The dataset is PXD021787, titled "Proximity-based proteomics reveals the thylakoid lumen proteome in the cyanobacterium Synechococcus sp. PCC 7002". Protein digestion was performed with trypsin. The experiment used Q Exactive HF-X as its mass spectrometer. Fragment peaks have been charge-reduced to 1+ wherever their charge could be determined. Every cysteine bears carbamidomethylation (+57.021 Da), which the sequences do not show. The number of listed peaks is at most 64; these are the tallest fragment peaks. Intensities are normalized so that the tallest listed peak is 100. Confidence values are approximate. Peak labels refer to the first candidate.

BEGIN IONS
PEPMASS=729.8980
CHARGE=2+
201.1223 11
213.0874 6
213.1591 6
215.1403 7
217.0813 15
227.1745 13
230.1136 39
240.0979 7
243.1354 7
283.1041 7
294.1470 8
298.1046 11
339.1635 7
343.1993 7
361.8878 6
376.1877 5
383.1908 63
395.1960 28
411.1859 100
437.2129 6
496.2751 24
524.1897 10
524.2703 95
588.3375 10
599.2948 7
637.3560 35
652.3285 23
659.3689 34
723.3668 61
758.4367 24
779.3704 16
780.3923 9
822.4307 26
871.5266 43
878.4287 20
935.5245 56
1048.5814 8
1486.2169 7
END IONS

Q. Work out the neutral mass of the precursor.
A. 1457.781 Da, the result of (m/z minus 1.00728) times 2.

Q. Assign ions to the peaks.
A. 294.1470 y2 +M(+15.99)K, 395.1960 y3 +T, 652.3285 y6 +GTV, 723.3668 y7 +A, 822.4307 y8 +V, 935.5245 y9 +L, 298.1046 b3 +(-17.03)-QAD, 411.1859 b4 +L, 524.2703 b5 +I, 637.3560 b6 +L, 588.3375 y6-CH4SO, 659.3689 y7-CH4SO, 758.4367 y8-CH4SO, 871.5266 y9-CH4SO, 383.1908 a4, 496.2751 a5, 201.1223 int(TV), 213.1591 int(LV), 227.1745 int(LI), 230.1136 int(AGT)

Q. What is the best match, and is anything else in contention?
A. (-17.03)-QADLILVAGTVTM(+15.99)K (95%)

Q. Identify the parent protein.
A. NAD(P)H-quinone oxidoreductase subunit K (ndhK, B1XMK4, Picosynechococcus sp.), residues 87 to 100; number of other genes with the same peptide: 1.

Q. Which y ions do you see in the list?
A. y2, y3, y6, y7, y8 and y9.

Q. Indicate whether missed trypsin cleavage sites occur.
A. None.

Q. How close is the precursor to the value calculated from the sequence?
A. Calculated m/z: 729.8973; error: +1.0 ppm.